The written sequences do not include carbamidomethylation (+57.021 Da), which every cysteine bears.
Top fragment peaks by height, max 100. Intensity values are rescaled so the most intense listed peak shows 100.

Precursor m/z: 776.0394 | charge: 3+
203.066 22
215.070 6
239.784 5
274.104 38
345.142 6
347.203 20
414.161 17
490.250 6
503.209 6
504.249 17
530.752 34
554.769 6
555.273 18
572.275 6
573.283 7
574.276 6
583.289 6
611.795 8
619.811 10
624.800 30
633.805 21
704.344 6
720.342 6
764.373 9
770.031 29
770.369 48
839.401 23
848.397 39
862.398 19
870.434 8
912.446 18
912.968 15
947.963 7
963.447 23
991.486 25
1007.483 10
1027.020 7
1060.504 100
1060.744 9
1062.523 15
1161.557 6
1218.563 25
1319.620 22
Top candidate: SDAASAKPAAHTGTPTGTQNDATR
Certainty: 0.99
Mods: none; Share of listed intensity explained: 89%; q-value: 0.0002; Protein: Ferredoxin oxidoreductase alpha subunit (FRAAL6799, Q0RAW8); Location: 649-672; Protein's organism: Frankia alni; Measured neutral mass: 2325.096 Da
Fragment assignments: 347.203 y3, 704.344 y6, 862.398 y8, 963.447 y9, 1060.504 y10, 530.752 y10²⁺, 1161.557 y11, 1218.563 y12, 1319.620 y13, 764.373 y15²⁺, 848.397 y17²⁺, 912.446 y18²⁺, 947.963 y19²⁺, 991.486 y20²⁺, 1027.020 y21²⁺, 1062.523 y22²⁺, 203.066 b2, 274.104 b3, 345.142 b4, 503.209 b6, 870.434 b10, 1007.483 b11, 504.249 b11²⁺, 554.769 b12²⁺, 583.289 b13²⁺, 633.805 b14²⁺, 572.275 y11-H2O²⁺, 720.342 y14-NH3²⁺, 839.401 y17-H2O²⁺, 414.161 b5-H2O, 574.276 b13-H2O²⁺, 624.800 b14-H2O²⁺, 770.031 prec-H2O³⁺, 770.369 prec-NH3³⁺

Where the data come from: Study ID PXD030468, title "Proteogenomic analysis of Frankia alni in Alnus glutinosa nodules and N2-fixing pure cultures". The specimen is from Frankia alni. Recorded for this sample: strain: ACN14a. Digestion: trypsin. The experiment used Q Exactive HF as its mass spectrometer.